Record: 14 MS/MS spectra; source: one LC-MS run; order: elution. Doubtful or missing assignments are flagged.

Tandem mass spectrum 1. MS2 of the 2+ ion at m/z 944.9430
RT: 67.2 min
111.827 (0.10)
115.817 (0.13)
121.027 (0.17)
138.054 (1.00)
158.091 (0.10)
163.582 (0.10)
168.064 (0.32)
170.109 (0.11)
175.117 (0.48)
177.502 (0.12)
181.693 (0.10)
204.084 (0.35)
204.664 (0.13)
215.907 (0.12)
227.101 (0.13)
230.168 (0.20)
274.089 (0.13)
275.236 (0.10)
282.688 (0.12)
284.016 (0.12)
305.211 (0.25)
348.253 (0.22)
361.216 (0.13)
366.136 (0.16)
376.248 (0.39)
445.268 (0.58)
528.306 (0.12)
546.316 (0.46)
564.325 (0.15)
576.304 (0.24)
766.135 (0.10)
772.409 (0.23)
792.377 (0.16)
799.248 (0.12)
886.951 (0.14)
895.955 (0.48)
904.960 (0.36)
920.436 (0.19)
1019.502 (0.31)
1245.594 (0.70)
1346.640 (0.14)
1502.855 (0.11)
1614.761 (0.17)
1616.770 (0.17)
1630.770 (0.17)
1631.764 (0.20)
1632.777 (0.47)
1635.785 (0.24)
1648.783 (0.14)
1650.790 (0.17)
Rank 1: (+304.21)-AS(+79.97)TPEVQSEQSSVR (very likely, 95%); (+304.21)-AST(+79.97)PEVQSEQSSVR (long shot, 5%)
The peaks do not settle the modification site.
PTMs: a TMTpro tag on the N-terminus and phosphorylation on S2 | Calculated monoisotopic mass: 1887.8900 Da | Source protein: Sperm acrosome membrane-associated protein 1 (SPACA1, Q9HBV2)
Fragment matches (best match):
* 158.091 = y1-NH3
* 175.117 = y1
* 227.101 = internal-PE
* 305.211 = whole tag
* 348.253 = a1
* 361.216 = y3
* 376.248 = b1
* 445.268 = b2-H3PO4
* 546.316 = b3-H3PO4
* 576.304 = y5
* 772.409 = b5-H3PO4
* 792.377 = y7
* 895.955 = parent-H3PO4^2
* 920.436 = y8
* 1019.502 = y9
* 1245.594 = y11
* 1346.640 = y12

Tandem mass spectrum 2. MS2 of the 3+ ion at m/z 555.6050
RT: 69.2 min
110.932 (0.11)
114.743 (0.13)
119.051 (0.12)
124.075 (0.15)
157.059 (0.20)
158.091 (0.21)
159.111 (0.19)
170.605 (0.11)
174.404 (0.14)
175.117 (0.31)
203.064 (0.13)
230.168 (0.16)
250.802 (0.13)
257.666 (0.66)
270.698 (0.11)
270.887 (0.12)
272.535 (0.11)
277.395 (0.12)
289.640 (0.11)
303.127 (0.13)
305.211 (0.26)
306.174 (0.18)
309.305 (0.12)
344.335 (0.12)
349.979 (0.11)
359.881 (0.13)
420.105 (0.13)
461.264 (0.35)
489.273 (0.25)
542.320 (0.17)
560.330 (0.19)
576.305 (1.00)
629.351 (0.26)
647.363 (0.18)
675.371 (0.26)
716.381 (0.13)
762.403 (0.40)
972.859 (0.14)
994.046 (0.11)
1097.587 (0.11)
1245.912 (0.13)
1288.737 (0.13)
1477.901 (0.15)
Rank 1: (+304.21)-SS(+79.97)VSSASVSSQVR (toss-up, 45%); (+304.21)-S(+79.97)SVSSASVSSQVR (toss-up, 40%); (+304.21)-SSVS(+79.97)SASVSSQVR (long shot, 10%)
The peaks do not settle the modification site.
Source protein: Sperm acrosome developmental regulator (SPACDR, Q8IZ16)
Fragment matches (best match):
* 158.091 = y1-NH3
* 175.117 = y1
* 303.127 = internal-SSQ
* 305.211 = whole tag
* 461.264 = b2-H3PO4
* 489.273 = y4
* 560.330 = b3-H3PO4
* 576.305 = y5
* 647.363 = b4-H3PO4
* 675.371 = y6
* 762.403 = y7

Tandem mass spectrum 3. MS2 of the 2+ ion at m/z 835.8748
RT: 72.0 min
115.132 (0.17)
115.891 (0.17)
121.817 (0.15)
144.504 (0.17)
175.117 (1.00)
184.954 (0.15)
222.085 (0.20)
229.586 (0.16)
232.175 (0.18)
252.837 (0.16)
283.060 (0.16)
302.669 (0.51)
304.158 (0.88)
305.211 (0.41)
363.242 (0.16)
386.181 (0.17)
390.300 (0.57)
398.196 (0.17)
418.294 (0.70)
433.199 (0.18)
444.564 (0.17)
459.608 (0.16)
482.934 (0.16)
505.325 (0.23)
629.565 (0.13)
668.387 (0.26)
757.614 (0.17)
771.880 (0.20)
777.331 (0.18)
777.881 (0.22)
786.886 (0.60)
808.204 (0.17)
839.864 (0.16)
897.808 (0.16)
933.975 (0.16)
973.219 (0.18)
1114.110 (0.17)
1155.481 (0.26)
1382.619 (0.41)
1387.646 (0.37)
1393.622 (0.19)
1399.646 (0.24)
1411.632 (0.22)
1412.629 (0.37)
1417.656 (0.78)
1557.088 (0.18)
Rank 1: (+304.21)-ISYQS(+79.97)SSTEER (toss-up, 40%); (+304.21)-ISYQSSST(+79.97)EER (long shot, 20%); (+304.21)-ISYQSS(+79.97)STEER (long shot, 20%); (+304.21)-ISYQSSS(+79.97)TEER (long shot, 15%)
The peaks do not settle the modification site.
Fragment matches (best match):
* 175.117 = y1
* 304.158 = y2
* 305.211 = whole tag
* 390.300 = a1
* 418.294 = b1
* 433.199 = y3
* 505.325 = b2
* 668.387 = b3
* 777.331 = y7-H3PO4
* 786.886 = parent-H3PO4^2
* 1155.481 = y10-H3PO4

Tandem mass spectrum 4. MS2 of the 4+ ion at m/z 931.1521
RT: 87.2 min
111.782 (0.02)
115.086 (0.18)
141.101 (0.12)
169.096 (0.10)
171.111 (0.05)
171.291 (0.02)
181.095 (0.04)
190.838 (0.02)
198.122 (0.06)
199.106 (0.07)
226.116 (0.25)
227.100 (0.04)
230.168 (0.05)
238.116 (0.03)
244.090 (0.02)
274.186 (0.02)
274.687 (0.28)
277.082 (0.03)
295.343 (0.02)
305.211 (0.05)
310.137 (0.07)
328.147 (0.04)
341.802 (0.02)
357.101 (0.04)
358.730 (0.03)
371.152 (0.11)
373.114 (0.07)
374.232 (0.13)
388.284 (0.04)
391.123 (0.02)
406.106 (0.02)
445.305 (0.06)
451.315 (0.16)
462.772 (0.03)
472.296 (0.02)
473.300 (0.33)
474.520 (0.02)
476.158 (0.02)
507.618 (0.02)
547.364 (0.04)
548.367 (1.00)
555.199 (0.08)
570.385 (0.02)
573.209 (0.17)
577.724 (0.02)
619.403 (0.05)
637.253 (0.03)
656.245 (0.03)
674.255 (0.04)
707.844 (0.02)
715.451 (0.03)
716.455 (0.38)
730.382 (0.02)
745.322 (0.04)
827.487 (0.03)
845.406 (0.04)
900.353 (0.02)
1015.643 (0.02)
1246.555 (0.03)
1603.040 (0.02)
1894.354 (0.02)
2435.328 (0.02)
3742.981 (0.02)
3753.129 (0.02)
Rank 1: (+304.21)-S(+79.97)VPC(+57.02)DSNEANEM(+15.99)M(+15.99)PETPTGDSDPQPAPK(+304.21) (very likely, 90%)
PTMs: a TMTpro tag on the N-terminus, phosphorylation on S1, carbamidomethylation on C4, oxidation on M12, oxidation on M13 and a TMTpro tag on K28 | Calculated monoisotopic mass: 3720.6128 Da | Source protein: Sperm protein associated with the nucleus on the X chromosome A (SPANXA1, Q9NS26)
Fragment matches:
* 141.101 = internal-PA-CO
* 169.096 = internal-PA
* 171.111 = internal-TP-CO
* 181.095 = internal-TP-H2O
* 198.122 = internal-PQ-CO
* 199.106 = internal-TP
* 226.116 = internal-PQ
* 227.100 = internal-PE
* 244.090 = internal-NE
* 274.687 = y2^2
* 277.082 = internal-EM(+15.99)
* 305.211 = whole tag
* 310.137 = internal-PET-H2O
* 328.147 = internal-PET
* 358.730 = y4^2
* 371.152 = internal-PTGD
* 373.114 = internal-PC(+57.02)D
* 391.123 = internal-NEM(+15.99)
* 451.315 = y1
* 462.772 = y6-NH3^2
* 473.300 = b2-H3PO4
* 548.367 = y2
* 573.209 = internal-PTGDSD
* 619.403 = y3
* 716.455 = y4
* 730.382 = b4-H3PO4
* 827.487 = y5-NH3
* 845.406 = b5-H3PO4
* 1246.555 = b9-H3PO4

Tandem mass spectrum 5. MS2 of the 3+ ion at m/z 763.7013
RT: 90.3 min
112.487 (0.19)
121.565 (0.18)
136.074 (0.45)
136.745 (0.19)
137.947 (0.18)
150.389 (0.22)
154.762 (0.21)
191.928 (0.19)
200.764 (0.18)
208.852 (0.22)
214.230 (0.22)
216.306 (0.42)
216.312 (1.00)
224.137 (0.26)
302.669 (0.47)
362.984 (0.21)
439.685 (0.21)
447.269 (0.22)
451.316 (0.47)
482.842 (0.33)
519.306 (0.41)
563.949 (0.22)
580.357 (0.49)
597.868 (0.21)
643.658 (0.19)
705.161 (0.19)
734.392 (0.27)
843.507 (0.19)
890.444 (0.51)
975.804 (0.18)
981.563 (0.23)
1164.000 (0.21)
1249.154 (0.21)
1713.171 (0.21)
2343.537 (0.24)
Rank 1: (+304.21)-DVSQS(+79.97)SIYSQTEEK(+304.21) (long shot, 30%); (+304.21)-DVSQSS(+79.97)IYSQTEEK(+304.21) (long shot, 20%); (+304.21)-DVSQSSIYS(+79.97)QTEEK(+304.21) (long shot, 10%); (+304.21)-DVSQSSIYSQT(+79.97)EEK(+304.21) (long shot, 10%); something unlisted (long shot, 30%)
The peaks do not settle the modification site.
Fragment matches (best match):
* 136.074 = Y immonium
* 451.316 = y1
* 519.306 = b2
* 580.357 = y2
* 734.392 = b4
* 890.444 = b6-H3PO4

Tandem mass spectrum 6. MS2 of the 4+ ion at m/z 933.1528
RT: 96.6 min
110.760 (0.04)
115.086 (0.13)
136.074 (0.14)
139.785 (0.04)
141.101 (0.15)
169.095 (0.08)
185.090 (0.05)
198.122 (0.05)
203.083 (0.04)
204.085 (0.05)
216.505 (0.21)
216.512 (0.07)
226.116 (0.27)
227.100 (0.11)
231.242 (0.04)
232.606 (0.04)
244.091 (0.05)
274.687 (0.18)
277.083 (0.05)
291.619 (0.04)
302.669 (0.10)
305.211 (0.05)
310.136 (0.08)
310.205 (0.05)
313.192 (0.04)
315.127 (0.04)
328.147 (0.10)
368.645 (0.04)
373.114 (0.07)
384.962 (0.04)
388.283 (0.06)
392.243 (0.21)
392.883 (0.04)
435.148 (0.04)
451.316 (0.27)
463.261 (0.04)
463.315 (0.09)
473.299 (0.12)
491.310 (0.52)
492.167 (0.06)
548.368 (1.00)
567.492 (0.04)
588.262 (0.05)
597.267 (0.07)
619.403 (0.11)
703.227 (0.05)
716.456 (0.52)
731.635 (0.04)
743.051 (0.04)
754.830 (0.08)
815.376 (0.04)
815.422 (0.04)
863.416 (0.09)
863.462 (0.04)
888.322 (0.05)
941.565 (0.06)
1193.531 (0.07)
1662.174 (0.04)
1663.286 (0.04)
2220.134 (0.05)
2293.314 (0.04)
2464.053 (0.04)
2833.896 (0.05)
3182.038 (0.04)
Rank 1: (+304.21)-SVPC(+57.02)DSNEANEM(+15.99)MPETSSGYS(+79.97)DPQPAPK(+304.21) (long shot, 25%); (+304.21)-SVPC(+57.02)DSNEANEM(+15.99)MPETS(+79.97)SGYSDPQPAPK(+304.21) (long shot, 15%); (+304.21)-SVPC(+57.02)DSNEANEM(+15.99)MPETSS(+79.97)GYSDPQPAPK(+304.21) (long shot, 15%); (+304.21)-SVPC(+57.02)DSNEANEM(+15.99)MPET(+79.97)SSGYSDPQPAPK(+304.21) (long shot, 10%); something unlisted (long shot, 35%)
The peaks do not settle the modification site.
Fragment matches (best match):
* 136.074 = Y immonium
* 141.101 = internal-PA-CO
* 169.095 = internal-PA
* 198.122 = internal-PQ-CO
* 226.116 = internal-PQ
* 227.100 = internal-PE
* 244.091 = internal-NE
* 274.687 = y2^2
* 277.083 = internal-EM(+15.99)
* 305.211 = whole tag
* 310.136 = internal-PET-H2O
* 310.205 = y3^2
* 315.127 = internal-NEA
* 328.147 = internal-PET
* 373.114 = internal-PC(+57.02)D
* 392.243 = b1
* 451.316 = y1
* 463.315 = a2
* 473.299 = b2-H2O
* 491.310 = b2
* 548.368 = y2
* 619.403 = y3
* 703.227 = internal-PC(+57.02)DSNE
* 716.456 = y4
* 863.416 = b5
* 941.565 = y6
* 1193.531 = b8

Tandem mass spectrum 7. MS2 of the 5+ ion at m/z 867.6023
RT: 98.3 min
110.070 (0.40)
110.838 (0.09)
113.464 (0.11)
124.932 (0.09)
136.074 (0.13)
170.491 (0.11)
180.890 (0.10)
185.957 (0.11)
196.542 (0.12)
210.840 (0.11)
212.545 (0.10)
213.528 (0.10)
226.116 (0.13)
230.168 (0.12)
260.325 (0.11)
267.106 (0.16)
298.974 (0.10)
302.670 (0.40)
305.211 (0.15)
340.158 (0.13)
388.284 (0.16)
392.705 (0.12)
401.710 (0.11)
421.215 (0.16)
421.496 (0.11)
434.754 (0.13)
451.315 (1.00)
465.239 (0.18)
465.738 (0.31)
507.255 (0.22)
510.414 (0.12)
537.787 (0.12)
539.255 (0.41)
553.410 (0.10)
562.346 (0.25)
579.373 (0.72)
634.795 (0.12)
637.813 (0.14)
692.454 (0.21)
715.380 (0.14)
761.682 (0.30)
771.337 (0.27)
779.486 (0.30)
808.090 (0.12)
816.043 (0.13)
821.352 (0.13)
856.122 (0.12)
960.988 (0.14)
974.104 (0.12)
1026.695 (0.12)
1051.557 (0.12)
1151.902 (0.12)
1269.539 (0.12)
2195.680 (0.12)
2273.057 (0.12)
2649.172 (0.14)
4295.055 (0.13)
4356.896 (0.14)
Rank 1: (+304.21)-C(+57.02)IHSGAM(+15.99)PQNYQDS(+79.97)LGHEVIVNNQC(+57.02)STNSLQK(+304.21) (long shot, 25%); (+304.21)-C(+57.02)IHSGAM(+15.99)PQNY(+79.97)QDSLGHEVIVNNQC(+57.02)STNSLQK(+304.21) (long shot, 25%); (+304.21)-C(+57.02)IHSGAM(+15.99)PQNYQDSLGHEVIVNNQC(+57.02)S(+79.97)TNSLQK(+304.21) (long shot, 20%); (+304.21)-C(+57.02)IHSGAM(+15.99)PQNYQDSLGHEVIVNNQC(+57.02)ST(+79.97)NSLQK(+304.21) (long shot, 15%)
The peaks do not settle the modification site.
Source protein: A-kinase anchor protein 4 (AKAP4, Q5JQC9)
Fragment matches (best match):
* 110.070 = H immonium
* 136.074 = Y immonium
* 226.116 = internal-PQ
* 267.106 = internal-HE
* 305.211 = whole tag
* 340.158 = internal-PQN
* 392.705 = b4-H2O^2
* 401.710 = b4^2
* 421.215 = b5-H2O^2
* 451.315 = y1
* 465.239 = b1
* 465.738 = b6^2
* 539.255 = b7^2
* 562.346 = y2-NH3
* 579.373 = y2
* 692.454 = y3
* 715.380 = b3
* 779.486 = y4

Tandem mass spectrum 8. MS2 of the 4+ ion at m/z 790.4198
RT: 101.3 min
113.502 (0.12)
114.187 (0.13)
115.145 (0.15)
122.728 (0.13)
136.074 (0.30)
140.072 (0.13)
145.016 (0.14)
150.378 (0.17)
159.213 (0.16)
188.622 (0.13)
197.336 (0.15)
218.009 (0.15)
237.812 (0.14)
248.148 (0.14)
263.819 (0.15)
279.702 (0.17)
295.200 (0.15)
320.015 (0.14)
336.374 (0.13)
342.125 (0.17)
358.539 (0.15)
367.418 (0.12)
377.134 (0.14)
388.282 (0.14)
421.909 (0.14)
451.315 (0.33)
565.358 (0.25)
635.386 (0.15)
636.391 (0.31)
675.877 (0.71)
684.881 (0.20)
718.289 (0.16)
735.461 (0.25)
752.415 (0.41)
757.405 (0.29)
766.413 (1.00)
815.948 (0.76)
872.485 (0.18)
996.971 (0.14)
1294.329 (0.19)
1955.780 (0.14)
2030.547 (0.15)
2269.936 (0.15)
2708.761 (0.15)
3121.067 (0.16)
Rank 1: (+304.21)-K(+304.21)QGGSQSSYVLQT(+79.97)EELVANK(+304.21) (very likely, 90%)
PTMs: a TMTpro tag on the N-terminus, a TMTpro tag on K1, phosphorylation on T13 and a TMTpro tag on K20 | Calculated monoisotopic mass: 3157.6842 Da | Source protein: Semenogelin-1 (SEMG1, P04279)
Fragment matches:
* 136.074 = Y immonium
* 451.315 = y1
* 565.358 = y2
* 636.391 = y3
* 675.877 = b8-H2O^2
* 684.881 = b8^2
* 735.461 = y4
* 757.405 = b9-H2O^2
* 766.413 = b9^2
* 815.948 = b10^2
* 872.485 = b11^2

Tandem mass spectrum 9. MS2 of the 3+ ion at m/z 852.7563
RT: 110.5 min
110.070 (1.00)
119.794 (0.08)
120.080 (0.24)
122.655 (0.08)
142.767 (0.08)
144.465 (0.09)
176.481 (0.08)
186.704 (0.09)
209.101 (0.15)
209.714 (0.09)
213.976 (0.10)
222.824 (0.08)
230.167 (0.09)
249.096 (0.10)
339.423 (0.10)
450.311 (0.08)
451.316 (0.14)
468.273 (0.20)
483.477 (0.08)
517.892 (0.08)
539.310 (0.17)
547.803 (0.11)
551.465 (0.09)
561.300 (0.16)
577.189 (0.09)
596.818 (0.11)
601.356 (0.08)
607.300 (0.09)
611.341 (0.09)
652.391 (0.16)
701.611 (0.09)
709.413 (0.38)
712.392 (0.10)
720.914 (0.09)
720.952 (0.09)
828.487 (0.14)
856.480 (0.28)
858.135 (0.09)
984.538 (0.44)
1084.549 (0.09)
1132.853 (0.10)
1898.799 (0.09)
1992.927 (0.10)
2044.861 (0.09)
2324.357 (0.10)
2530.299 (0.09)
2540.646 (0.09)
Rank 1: (+304.21)-YALGFQHALS(+79.97)PSTSTC(+57.02)K(+304.21) (very likely, 95%)
PTMs: a TMTpro tag on the N-terminus, phosphorylation on S10, carbamidomethylation on C16 and a TMTpro tag on K17 | Calculated monoisotopic mass: 2555.2741 Da | Source protein: A-kinase anchor protein 4 (AKAP4, Q5JQC9)
Fragment matches:
* 110.070 = H immonium
* 120.080 = F immonium
* 209.101 = internal-HA
* 451.316 = y1
* 468.273 = b1
* 539.310 = b2
* 561.300 = b7^2
* 596.818 = b8^2
* 611.341 = y2
* 652.391 = b3
* 709.413 = b4
* 712.392 = y3
* 828.487 = a5
* 856.480 = b5
* 984.538 = b6
* 1084.549 = y7

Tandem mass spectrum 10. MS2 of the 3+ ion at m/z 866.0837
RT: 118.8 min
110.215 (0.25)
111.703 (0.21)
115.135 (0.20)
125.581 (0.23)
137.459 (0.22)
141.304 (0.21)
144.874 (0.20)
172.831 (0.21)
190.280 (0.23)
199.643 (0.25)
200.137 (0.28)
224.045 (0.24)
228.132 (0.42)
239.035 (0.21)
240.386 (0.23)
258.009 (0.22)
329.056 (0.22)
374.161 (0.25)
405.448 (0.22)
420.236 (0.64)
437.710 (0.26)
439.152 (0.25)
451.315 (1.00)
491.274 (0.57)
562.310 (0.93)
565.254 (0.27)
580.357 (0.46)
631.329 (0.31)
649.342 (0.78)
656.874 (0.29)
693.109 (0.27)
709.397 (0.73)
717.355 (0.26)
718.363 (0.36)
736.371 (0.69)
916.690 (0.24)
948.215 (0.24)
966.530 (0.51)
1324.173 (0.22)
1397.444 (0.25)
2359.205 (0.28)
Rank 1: (+304.21)-DAASSSS(+79.97)EGNLNLGSLEEK(+304.21) (toss-up, 60%); (+304.21)-DAASSS(+79.97)SEGNLNLGSLEEK(+304.21) (toss-up, 40%)
The peaks do not settle the modification site.
Source protein: A-kinase anchor protein 4 (AKAP4, Q5JQC9)
Fragment matches (best match):
* 200.137 = internal-NL-CO
* 228.132 = internal-NL
* 420.236 = b1
* 451.315 = y1
* 491.274 = b2
* 562.310 = b3
* 580.357 = y2
* 631.329 = b4-H2O
* 649.342 = b4
* 709.397 = y3
* 718.363 = b5-H2O
* 736.371 = b5
* 966.530 = y6

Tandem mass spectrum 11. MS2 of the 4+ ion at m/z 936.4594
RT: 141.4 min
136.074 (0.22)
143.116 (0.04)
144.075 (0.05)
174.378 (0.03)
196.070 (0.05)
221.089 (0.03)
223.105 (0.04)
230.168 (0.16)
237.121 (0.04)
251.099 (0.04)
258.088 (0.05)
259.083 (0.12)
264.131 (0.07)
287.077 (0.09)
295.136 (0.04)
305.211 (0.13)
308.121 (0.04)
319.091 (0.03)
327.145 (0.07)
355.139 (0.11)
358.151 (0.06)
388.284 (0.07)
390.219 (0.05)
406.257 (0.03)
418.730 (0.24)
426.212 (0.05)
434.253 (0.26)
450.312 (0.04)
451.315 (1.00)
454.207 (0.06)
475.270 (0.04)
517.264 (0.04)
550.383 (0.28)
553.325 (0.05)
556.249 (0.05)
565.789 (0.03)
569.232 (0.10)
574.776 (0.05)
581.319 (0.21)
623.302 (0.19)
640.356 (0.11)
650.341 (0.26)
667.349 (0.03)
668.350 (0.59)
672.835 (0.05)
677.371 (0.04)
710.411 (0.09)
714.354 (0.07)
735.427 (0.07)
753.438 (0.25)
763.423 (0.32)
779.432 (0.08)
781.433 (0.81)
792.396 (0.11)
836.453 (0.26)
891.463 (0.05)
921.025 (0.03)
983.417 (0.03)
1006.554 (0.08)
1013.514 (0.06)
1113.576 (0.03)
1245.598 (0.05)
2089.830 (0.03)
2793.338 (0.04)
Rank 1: (+304.21)-EFSLPPC(+57.02)VDEK(+304.21)DVTYSYGLGS(+79.97)C(+57.02)VK(+304.21) (near certain, 99%)
PTMs: a TMTpro tag on the N-terminus, carbamidomethylation on C7, a TMTpro tag on K11, phosphorylation on S21, carbamidomethylation on C22 and a TMTpro tag on K24 | Calculated monoisotopic mass: 3741.8493 Da | Source protein: Outer dense fiber protein 1 (ODF1, Q14990)
Fragment matches:
* 136.074 = Y immonium
* 221.089 = internal-YG
* 223.105 = internal-YS-CO
* 251.099 = internal-YS
* 258.088 = internal-PC(+57.02)
* 305.211 = whole tag
* 308.121 = internal-SYG
* 355.139 = internal-PPC(+57.02)
* 390.219 = y4-H3PO4^2
* 406.257 = a1
* 418.730 = y5-H3PO4^2
* 434.253 = b1
* 451.315 = y1
* 454.207 = internal-PPC(+57.02)V
* 475.270 = y6-H3PO4^2
* 550.383 = y2
* 553.325 = a2
* 569.232 = internal-PPC(+57.02)VD
* 581.319 = b2
* 640.356 = a3
* 650.341 = b3-H2O
* 668.350 = b3
* 677.371 = internal-DEK(+304.21)
* 710.411 = y3
* 753.438 = a4
* 763.423 = b4-H2O
* 779.432 = y4-H3PO4
* 781.433 = b4
* 792.396 = internal-DEK(+304.21)D
* 836.453 = y5-H3PO4
* 1006.554 = y7-H3PO4
* 1013.514 = b12^2
* 1113.576 = b14^2

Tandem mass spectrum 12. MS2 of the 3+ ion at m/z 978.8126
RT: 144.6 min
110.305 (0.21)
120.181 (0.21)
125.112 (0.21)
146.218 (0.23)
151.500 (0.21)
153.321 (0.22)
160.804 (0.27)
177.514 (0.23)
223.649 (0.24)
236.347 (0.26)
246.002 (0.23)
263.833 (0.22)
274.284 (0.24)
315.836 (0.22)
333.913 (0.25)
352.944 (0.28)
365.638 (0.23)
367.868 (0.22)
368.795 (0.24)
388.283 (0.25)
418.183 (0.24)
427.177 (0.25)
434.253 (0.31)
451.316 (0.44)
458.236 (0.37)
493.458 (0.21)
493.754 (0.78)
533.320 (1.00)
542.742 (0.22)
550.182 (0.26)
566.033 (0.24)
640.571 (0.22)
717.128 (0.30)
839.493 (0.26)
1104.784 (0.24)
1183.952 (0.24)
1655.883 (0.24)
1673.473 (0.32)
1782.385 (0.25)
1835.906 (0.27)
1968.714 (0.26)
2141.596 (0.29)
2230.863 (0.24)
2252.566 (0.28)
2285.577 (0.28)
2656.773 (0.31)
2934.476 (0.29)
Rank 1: (+304.21)-EVPSS(+79.97)EAAEDVMVAAPLVC(+57.02)SGK(+304.21) (long shot, 30%); (+304.21)-EVPS(+79.97)SEAAEDVMVAAPLVC(+57.02)SGK(+304.21) (long shot, 20%); (+304.21)-EVPSSEAAEDVMVAAPLVC(+57.02)S(+79.97)GK(+304.21) (long shot, 5%); something unlisted (toss-up, 45%)
The peaks do not settle the modification site.
Fragment matches (best match):
* 434.253 = b1
* 451.316 = y1
* 533.320 = b2

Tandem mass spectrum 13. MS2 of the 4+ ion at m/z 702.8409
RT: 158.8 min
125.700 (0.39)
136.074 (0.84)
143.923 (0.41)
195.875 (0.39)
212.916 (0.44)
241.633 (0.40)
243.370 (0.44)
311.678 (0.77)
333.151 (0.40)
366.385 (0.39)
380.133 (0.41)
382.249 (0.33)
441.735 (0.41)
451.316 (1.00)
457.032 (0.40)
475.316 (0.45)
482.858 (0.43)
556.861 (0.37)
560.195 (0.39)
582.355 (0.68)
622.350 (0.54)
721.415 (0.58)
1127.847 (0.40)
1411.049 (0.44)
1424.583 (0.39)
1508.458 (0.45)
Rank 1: (+304.21)-GLM(+15.99)VY(+79.97)ANQVASDMM(+15.99)VSLMK(+304.21) (long shot, 35%); (+304.21)-GLM(+15.99)VY(+79.97)ANQVASDM(+15.99)MVSLMK(+304.21) (long shot, 35%); (+304.21)-GLM(+15.99)VYANQVASDM(+15.99)MVS(+79.97)LMK(+304.21) (long shot, 10%); (+304.21)-GLM(+15.99)VYANQVAS(+79.97)DM(+15.99)MVSLMK(+304.21) (long shot, 10%)
The peaks do not settle the modification site.
Source protein: A-kinase anchor protein 4 (AKAP4, Q5JQC9)
Fragment matches (best match):
* 136.074 = Y immonium
* 451.316 = y1
* 475.316 = b2
* 582.355 = y2
* 622.350 = b3
* 721.415 = b4

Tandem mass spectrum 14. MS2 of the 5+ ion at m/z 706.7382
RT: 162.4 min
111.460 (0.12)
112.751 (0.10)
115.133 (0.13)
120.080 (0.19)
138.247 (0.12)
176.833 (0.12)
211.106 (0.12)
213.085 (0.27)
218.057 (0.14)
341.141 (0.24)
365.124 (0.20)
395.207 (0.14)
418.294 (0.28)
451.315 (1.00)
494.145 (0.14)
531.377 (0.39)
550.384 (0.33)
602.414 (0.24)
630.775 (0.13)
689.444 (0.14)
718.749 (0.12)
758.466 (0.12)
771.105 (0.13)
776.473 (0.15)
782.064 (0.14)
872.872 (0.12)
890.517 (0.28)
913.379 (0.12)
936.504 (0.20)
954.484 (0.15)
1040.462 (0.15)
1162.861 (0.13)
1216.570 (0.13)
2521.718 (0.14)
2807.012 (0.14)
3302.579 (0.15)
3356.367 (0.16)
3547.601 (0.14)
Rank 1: (+304.21)-ILASSC(+57.02)C(+57.02)S(+79.97)SNILGSVNVC(+57.02)GFEPDQVK(+304.21) (long shot, 35%); (+304.21)-ILASSC(+57.02)C(+57.02)SS(+79.97)NILGSVNVC(+57.02)GFEPDQVK(+304.21) (long shot, 30%); (+304.21)-ILASSC(+57.02)C(+57.02)SSNILGS(+79.97)VNVC(+57.02)GFEPDQVK(+304.21) (long shot, 20%)
The peaks do not settle the modification site.
Source protein: Outer dense fiber protein 1 (ODF1, Q14990)
Fragment matches (best match):
* 120.080 = F immonium
* 213.085 = internal-PD
* 218.057 = internal-C(+57.02)G
* 341.141 = internal-PDQ
* 365.124 = internal-C(+57.02)GF
* 418.294 = b1
* 451.315 = y1
* 531.377 = b2
* 550.384 = y2
* 602.414 = b3
* 689.444 = b4
* 758.466 = b5-H2O
* 776.473 = b5
* 890.517 = y5
* 936.504 = b6

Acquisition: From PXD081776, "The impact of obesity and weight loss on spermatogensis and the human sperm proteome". Derived from Homo sapiens. Obese participants were followed before and 3 and 6 months after bariatric surgery, and compared with normal-weight controls. Sperm and seminal fluid proteomes and phosphoproteomes were measured with TMT labelling. Enzymatic digestion was performed using trypsin. Measured on Q Exactive (HCD).